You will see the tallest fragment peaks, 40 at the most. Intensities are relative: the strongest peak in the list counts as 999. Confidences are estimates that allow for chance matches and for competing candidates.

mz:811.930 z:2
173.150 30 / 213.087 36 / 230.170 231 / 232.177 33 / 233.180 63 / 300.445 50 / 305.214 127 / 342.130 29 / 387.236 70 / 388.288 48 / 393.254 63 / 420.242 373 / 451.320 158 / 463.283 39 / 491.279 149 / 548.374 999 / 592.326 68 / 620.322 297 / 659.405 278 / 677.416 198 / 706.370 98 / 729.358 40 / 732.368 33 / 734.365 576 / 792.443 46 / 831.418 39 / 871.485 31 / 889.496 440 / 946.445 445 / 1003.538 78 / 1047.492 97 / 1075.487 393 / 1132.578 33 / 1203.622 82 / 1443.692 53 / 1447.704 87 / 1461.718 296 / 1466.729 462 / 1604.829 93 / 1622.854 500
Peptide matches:
1) [TMTpro]-DAENPDEPK[TMTpro], 0.99
Chemical formula: C57[13C]14H113N13[15N]4O25 | Calculated mass: 1621.8445 Da | Explained intensity: 77% | Bonds covered: 8 of 8 | Taxon: Homo sapiens | Measured neutral mass: 1621.845 Da | Residues the ladder does not order: none
Matched peaks:
451.32,y(1)
548.37,y(2)
677.42,y(3)
792.44,y(4)
889.50,y(5)
1003.54,y(6)
1132.58,y(7)
1203.62,y(8)
420.24,b(1)
491.28,b(2)
620.32,b(3)
734.37,b(4)
831.42,b(5)
946.45,b(6)
1075.49,b(7)
659.41,y(3)-H2O
871.49,y(5)-H2O
463.28,a(2)
592.33,a(3)
706.37,a(4)
1047.49,a(7)
1622.85,p
213.09,internal-PD
342.13,internal-PDE
305.21,intact tag

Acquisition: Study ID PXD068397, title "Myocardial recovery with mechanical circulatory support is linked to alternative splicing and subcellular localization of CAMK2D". The sample material stems from Homo sapiens. Proteins were subjected to digestion with trypsin. These spectra were measured on Q Exactive HF-X. Where isotope peaks gave a fragment's charge, it was converted to its singly charged m/z.